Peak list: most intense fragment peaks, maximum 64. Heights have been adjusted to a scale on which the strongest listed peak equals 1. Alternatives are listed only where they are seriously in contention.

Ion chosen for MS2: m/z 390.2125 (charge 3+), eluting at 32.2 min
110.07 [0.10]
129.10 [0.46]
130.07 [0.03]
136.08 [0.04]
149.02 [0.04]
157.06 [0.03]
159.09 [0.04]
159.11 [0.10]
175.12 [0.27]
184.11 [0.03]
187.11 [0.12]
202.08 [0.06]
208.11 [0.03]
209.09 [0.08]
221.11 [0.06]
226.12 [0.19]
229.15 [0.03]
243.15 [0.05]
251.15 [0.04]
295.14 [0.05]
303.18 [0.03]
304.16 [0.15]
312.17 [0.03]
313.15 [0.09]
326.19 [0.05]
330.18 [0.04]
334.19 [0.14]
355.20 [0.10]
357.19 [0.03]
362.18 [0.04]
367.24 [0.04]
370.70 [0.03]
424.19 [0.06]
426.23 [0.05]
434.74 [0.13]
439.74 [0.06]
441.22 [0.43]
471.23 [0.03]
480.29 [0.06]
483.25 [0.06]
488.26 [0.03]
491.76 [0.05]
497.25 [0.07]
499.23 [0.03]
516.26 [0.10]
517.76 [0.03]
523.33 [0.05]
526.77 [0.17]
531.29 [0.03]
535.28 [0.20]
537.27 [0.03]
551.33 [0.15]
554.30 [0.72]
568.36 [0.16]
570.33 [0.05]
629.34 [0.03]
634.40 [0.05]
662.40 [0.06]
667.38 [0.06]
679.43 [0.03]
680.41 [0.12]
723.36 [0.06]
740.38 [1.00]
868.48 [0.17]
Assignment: VSNKWLHER [near certain]
Calculated mass: 1167.6149 Da; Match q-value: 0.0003; Source protein: Prolyl 4-hydroxylase subunit alpha-1 (P4HA1, P13674); Precursor neutral mass: 1167.616 Da; Order not shown by the fragments: none
Peak annotations: 110.07 [immonium H] | 159.09 [immonium W] | 159.11 [a2+] | 175.12 [y1+] | 187.11 [b2+] | 202.08 [internal-SN] | 221.11 [y3++] | 243.15 [internal-NK] | 251.15 [internal-LH] | 304.16 [y2+] | 312.17 [internal-SNK-H2O] | 330.18 [internal-SNK] | 357.19 [y8+++] | 362.18 [y5-NH3++] | 370.70 [y5++] | 424.19 [y3-NH3+] | 426.23 [y6-NH3++] | 434.74 [y6++] | 441.22 [y3+] | 483.25 [y7-NH3++] | 491.76 [y7++] | 516.26 [internal-SNKW] | 526.77 [y8-NH3++] | 535.28 [y8++] | 537.27 [y4-NH3+] | 554.30 [y4+] | 723.36 [y5-NH3+] | 740.38 [y5+] | 868.48 [y6+]

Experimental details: The sample was prepared from Homo sapiens. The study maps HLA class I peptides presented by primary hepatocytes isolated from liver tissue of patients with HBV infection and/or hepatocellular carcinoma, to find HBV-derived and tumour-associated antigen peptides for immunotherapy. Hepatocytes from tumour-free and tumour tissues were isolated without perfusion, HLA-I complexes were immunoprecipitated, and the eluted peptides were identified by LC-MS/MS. Recorded for this sample: extract: HLA-I bound peptides (immunoprecipitation). Undigested sample; no protease applied. Acquisition details: instrument Orbitrap Fusion Lumos, fragmentation HCD.